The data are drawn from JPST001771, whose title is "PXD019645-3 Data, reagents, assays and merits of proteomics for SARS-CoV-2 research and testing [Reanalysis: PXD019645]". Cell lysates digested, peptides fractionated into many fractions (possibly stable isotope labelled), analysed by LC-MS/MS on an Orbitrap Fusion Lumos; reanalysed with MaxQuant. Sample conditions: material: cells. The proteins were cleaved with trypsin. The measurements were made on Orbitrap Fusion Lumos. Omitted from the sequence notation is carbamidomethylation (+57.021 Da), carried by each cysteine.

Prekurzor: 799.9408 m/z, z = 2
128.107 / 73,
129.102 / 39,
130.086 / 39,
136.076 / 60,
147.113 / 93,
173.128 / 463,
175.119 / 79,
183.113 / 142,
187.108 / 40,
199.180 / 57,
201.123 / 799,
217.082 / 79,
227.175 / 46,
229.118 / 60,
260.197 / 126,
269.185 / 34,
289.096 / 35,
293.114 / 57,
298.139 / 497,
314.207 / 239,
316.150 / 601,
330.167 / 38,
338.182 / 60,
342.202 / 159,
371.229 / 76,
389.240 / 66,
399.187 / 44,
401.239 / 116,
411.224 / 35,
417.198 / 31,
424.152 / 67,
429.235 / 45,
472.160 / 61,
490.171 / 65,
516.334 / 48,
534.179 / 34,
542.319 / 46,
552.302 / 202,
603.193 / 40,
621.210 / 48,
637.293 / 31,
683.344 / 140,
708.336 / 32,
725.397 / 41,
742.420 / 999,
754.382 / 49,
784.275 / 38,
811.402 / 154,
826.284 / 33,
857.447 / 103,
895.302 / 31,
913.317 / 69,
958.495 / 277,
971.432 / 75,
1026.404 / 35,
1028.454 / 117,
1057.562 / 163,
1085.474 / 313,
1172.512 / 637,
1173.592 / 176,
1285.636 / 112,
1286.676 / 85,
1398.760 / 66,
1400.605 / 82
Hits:
- TVLLDVTDPENVKR 0.95
PTMs: none
Elemental formula: C69H119N19O24
Precursor mass error: -0.3 ppm
Explained peaks:
201.123	b(2)
316.150	internal DVT
298.139	internal DVT-H2O
173.128	a(2)
958.495	y(8)
314.207	b(3)
1057.562	y(9)
342.202	internal LLD
183.113	b(2)-H2O
175.119	y(1)
1398.760	y(12)
542.319	b(5)
429.235	internal LDVT
725.397	y(6)-NH3